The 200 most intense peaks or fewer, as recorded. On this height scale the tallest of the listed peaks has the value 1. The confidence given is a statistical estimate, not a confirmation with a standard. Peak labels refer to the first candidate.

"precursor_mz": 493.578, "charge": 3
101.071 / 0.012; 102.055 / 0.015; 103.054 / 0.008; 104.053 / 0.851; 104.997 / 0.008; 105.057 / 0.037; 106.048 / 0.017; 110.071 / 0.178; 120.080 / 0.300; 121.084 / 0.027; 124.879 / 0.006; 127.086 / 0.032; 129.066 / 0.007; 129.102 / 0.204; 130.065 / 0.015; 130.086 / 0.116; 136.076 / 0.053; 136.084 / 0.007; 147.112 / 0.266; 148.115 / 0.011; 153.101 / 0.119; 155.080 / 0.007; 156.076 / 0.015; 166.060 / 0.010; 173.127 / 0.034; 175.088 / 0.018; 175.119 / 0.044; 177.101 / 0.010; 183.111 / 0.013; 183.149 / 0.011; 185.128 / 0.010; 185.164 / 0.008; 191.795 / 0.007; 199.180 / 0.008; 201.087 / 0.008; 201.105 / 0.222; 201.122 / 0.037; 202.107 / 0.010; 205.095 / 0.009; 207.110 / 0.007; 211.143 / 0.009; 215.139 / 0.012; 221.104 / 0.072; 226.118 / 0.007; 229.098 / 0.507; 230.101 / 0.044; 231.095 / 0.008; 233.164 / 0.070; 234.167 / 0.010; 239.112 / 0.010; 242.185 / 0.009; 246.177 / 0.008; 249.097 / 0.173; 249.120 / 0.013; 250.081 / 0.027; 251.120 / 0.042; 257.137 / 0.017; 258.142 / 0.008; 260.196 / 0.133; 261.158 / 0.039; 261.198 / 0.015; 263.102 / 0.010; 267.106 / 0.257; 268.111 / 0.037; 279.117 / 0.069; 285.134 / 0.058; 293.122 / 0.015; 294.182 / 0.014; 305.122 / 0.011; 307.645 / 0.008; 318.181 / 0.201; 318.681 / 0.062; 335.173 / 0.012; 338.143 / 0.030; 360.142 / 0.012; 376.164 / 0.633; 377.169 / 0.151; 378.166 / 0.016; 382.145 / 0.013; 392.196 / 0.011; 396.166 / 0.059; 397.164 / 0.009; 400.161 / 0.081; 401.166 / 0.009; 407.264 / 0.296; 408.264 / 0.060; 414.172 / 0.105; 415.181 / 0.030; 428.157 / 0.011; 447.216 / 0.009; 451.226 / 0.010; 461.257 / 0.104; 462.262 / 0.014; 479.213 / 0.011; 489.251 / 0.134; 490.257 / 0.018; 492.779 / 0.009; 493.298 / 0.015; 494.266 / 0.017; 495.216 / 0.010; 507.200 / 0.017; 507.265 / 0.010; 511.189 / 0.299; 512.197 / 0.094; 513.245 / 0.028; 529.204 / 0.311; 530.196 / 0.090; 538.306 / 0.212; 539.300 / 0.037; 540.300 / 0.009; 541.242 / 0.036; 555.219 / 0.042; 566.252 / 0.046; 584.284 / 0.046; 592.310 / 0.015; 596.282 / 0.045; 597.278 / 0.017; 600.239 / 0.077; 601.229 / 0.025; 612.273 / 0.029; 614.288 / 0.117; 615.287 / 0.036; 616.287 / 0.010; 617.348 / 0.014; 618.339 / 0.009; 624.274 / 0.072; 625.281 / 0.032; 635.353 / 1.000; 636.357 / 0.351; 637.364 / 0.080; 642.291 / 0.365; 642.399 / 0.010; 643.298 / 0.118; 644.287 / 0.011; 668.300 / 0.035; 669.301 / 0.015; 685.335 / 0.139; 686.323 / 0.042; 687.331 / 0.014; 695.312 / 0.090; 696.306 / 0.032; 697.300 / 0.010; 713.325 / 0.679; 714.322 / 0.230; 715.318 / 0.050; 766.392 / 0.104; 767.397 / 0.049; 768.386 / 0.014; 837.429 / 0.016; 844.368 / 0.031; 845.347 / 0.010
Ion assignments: 147.11 y1 +K; 260.20 y2 +L; 407.26 y3 +F; 538.31 y4 +M; 635.35 y5 +P; 318.18 y5(2+); 766.39 y6 +M; 837.43 y7 +A; 267.11 b2 +EH; 414.17 b3 +F; 529.20 b4 +D; 642.29 b5 +L; 713.33 b6 +A; 844.37 b7 +M; 129.10 y1-H2O; 130.09 y1-NH3; 242.19 y2-H2O; 618.34 y5-NH3; 249.10 b2-H2O; 396.17 b3-H2O; 511.19 b4-H2O; 624.27 b5-H2O; 695.31 b6-H2O; 102.06 a1; 239.11 a2; 614.29 a5; 185.13 internal LA; 201.11 internal MP-CO; 229.10 internal MP; 233.16 internal FL-CO; 251.12 internal MF-CO; 257.14 internal HF-CO; 261.16 internal FL; 263.10 internal FD; 279.12 internal MF; 285.13 internal HF; 360.14 internal MPM; 376.16 internal PMF; 392.20 internal MFL; 400.16 internal HFD; 489.25 internal PMFL; 513.25 internal HFDL; 104.05 immonium M; 110.07 immonium H; 120.08 immonium F; 105.06 immonium M isotope; 121.08 immonium F isotope; 148.12 y1 isotope; 202.11 internal MP-CO isotope; 230.10 internal MP isotope; 234.17 internal FL-CO isotope; 261.20 y2 isotope; 268.11 b2 isotope; 318.68 y5(2+) isotope; 377.17 internal PMF isotope; 401.17 internal HFD isotope; 408.26 y3 isotope; 490.26 internal PMFL isotope; 512.20 b4-H2O isotope; 615.29 a5 isotope; 616.29 a5 2nd isotope; 625.28 b5-H2O isotope; 636.36 y5 isotope; 637.36 y5 2nd isotope; 643.30 b5 isotope; 714.32 b6 isotope; 767.40 y6 isotope
What it could be:
* EHFDLAMPMFLK (99%)
Calculated monoisotopic mass: 1477.7098 Da | Intensity explained: 83% | Bonds covered: 10 of 11 | Stretches of unproven order: E1-H2

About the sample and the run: The sample originates from Arabidopsis thaliana. The study asks how heat stress changes the nuclear proteome of Arabidopsis seedlings. Nuclei were isolated from 15-day-old Col-0 seedlings at 22 °C, after 37 °C for 4 h or 24 h, and after 24 h recovery at 22 °C, with three biological replicates each, and analysed by label-free quantification. Sample conditions: strain: Col-0; material: seedling nuclei; time: 15-day-old seedlings; medium: MS medium with 1% sucrose; extract: nuclear protein extract. The enzyme used for digestion was trypsin. Source instrument: Q Exactive Plus.